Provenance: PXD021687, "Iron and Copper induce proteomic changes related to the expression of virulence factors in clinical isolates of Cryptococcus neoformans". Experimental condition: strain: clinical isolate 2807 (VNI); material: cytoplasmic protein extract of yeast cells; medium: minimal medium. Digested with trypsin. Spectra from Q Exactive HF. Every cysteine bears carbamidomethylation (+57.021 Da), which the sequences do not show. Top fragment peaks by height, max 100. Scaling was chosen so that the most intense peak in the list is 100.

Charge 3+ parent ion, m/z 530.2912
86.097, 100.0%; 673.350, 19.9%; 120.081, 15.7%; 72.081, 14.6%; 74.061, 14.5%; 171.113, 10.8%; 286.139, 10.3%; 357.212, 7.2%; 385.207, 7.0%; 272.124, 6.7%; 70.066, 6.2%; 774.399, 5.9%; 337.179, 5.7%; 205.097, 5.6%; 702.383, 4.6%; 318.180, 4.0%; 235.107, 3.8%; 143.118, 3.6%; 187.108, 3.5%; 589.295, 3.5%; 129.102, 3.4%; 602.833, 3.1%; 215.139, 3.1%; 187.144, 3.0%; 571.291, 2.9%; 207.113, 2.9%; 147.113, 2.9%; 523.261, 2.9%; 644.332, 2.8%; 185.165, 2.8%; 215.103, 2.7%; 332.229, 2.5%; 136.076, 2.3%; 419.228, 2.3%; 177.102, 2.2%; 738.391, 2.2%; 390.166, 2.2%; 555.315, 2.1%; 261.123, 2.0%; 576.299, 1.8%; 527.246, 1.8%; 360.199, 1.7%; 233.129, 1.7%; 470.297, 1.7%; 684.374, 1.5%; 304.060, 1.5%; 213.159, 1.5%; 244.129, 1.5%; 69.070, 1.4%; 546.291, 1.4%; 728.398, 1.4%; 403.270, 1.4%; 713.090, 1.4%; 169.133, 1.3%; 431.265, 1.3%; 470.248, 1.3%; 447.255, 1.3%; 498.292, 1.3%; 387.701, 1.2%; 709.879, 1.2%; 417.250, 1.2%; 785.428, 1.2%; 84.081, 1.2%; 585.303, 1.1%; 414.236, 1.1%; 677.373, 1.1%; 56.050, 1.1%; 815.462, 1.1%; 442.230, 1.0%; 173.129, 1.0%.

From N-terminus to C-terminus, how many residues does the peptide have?
A total of 15 residues.

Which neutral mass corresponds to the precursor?
It is 1587.852 Da, since (m/z − 1.00728) × 3 gives that value.

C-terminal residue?
Lysine (K)

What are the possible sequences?
LGDVIGFITPEDGKK
Estimated confidence: high

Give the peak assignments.
70.066 P immonium, 72.081 V immonium, 74.061 y1++, 84.081 K-NH3 immonium, 86.097 L/I immonium, 120.081 F immonium, 129.102 y1-H2O, 143.118 a2, 147.113 y1, 171.113 b2, 177.102 internal GF-CO, 185.165 internal VI-CO, 187.108 internal DV-CO, 187.144 internal IT-CO, 205.097 internal GF, 213.159 internal VI, 215.103 internal DV, 215.139 internal IT, 272.124 internal GDV, 286.139 b3, 318.180 internal IGF, 332.229 y3, 337.179 y6++, 357.212 a4, 385.207 b4, 387.701 y7++, 417.250 internal VIGF, 419.228 internal GFIT, 431.265 internal IGFI, 447.255 y4, 470.297 a5, 498.292 b5, 527.246 internal PEDGK, 546.291 y10++, 555.315 b6, 576.299 y5, 602.833 y11++, 673.350 y6, 684.374 b7-H2O, 702.383 b7, 709.879 y13++, 738.391 y14++, 774.399 y7, 815.462 b8

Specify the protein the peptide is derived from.
assimilatory sulfite reductase (NADPH) (CNAG_05070, J9VNZ3), residues 1062 to 1076.

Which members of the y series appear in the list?
y1, y3, y4, y5, y6, y7, y10, y11, y13 and y14.

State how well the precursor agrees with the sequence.
The expected m/z is 530.2909, making the error +0.6 ppm.

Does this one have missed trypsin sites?
Missed cleavages: 1; C-terminal to K14.